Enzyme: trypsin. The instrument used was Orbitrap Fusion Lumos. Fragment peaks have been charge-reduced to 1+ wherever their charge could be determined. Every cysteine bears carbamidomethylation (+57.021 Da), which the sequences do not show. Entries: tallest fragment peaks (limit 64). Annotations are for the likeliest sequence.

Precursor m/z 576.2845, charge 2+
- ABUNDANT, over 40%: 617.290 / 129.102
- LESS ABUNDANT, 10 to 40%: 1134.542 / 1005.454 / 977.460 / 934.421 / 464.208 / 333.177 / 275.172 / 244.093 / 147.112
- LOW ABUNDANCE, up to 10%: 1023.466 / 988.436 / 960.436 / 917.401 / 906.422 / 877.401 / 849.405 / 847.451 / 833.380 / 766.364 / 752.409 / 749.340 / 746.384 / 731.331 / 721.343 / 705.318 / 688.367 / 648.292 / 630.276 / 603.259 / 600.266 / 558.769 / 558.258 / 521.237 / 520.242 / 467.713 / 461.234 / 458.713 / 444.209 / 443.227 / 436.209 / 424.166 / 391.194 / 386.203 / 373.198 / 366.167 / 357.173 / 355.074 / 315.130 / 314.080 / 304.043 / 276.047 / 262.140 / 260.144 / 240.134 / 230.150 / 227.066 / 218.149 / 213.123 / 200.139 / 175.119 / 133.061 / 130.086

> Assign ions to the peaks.
y1 +K = 147.112; y2 +A = 218.149; y3 +G = 275.172; y7 = 688.367; b3 +RFC = 464.208; b5 +PS = 648.292; b6 +T = 749.340; b7 +Q = 877.401; b8 +G = 934.421; b8^2+ = 467.713; b9 +A = 1005.454; y1-H2O = 129.102; y1-NH3 = 130.086; y2-H2O = 200.139; y4-NH3 = 386.203; y9-H2O = 977.460; b5-H2O = 630.276; b6-H2O = 731.331; b6-H2O^2+ = 366.167; b8-NH3 = 917.401; b8-H2O^2+ = 458.713; b9-NH3 = 988.436; a3 = 436.209; a6 = 721.343; a7 = 849.405; a8 = 906.422

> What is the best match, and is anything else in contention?
1. RFCPSTQGAK, probability 99%